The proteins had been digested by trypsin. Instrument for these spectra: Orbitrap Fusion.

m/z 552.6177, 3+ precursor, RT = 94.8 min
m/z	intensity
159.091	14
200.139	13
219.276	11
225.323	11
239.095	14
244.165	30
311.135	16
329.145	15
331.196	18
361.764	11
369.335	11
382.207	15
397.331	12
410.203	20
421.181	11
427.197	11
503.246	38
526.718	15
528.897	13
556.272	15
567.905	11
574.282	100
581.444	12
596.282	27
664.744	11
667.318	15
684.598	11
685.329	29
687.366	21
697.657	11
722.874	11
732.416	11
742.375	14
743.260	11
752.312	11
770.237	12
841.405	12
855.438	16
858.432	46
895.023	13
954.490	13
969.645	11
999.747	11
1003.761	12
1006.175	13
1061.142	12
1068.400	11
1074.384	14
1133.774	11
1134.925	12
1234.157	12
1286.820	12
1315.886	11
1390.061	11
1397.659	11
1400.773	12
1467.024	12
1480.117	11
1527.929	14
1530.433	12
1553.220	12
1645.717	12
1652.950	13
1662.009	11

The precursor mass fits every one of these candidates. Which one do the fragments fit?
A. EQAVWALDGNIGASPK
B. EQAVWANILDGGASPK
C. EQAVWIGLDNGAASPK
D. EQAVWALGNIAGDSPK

Candidate D, EQAVWALGNIAGDSPK. Matches (b and y ions) = 5 for A, 4 for B, 3 for C and 9 for D.

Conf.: 99%
Annotated peaks: y6 = 574.282, y9 = 858.432, y5 = 503.246, y2 = 244.165, b6 = 685.329, b5-18 = 596.282, y7 = 687.366, b4-18 = 410.203, y3 = 331.196, b3-18 = 311.135, b8 = 855.438, b3 = 329.145, b6-18 = 667.318, y6-18 = 556.272, Imm-W = 159.091, y10-17 = 954.490, y9-17 = 841.405